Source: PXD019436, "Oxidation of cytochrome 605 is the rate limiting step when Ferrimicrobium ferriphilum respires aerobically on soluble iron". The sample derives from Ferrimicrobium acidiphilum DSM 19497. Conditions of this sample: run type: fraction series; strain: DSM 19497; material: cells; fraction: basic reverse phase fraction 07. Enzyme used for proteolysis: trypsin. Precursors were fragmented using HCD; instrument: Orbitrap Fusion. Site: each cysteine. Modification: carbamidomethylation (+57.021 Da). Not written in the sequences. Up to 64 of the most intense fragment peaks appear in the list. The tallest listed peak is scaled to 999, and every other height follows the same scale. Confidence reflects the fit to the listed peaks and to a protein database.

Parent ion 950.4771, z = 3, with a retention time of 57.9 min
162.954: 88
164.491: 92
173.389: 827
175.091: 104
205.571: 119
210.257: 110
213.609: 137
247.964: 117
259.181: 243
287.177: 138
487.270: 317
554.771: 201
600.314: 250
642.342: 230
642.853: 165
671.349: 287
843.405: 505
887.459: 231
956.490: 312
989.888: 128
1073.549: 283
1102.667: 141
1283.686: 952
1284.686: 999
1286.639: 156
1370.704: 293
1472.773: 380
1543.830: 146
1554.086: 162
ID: unknown